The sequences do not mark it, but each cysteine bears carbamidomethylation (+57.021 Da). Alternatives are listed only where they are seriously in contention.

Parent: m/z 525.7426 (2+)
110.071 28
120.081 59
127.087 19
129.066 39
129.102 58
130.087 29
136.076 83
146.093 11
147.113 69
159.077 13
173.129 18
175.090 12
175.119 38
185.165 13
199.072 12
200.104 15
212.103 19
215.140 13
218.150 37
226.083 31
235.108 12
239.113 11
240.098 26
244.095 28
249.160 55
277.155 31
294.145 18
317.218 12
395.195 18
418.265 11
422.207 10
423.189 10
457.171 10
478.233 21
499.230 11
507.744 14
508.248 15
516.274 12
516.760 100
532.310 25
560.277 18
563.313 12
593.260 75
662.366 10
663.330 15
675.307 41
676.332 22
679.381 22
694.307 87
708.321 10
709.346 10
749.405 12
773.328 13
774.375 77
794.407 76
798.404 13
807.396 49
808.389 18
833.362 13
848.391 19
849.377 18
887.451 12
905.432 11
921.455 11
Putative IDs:
1) ENLTDMEAK - very high, 99%
Formula: C42H71N11O18S
Intensity explained: 29%
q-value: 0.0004
Source protein: CAP-Gly domain-containing linker protein 1 (Clip1, Q922J3)
Species: Mus musculus
Precursor neutral mass: 1049.471 Da
Stretches of unproven order: E1-N2, M6-E7
Peak identities:
m/z 129.10: y1-H2O
m/z 130.09: y1-NH3
m/z 147.11: y1
m/z 218.15: y2
m/z 226.08: b2-H2O
m/z 244.10: b2
m/z 395.20: y7-H2O++
m/z 478.23: y4
m/z 593.26: y5
m/z 694.31: y6
m/z 807.40: y7

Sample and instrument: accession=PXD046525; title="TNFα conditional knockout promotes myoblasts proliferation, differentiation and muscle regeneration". Sample: Mus musculus. Experimental condition: material: primary myoblasts; genotype: floxed control (Tnf flox); time: 2 days differentiation; extract: nuclear protein fraction. Protein cleavage by trypsin. Fragment spectra were generated by HCD and measured on Orbitrap Exploris 480.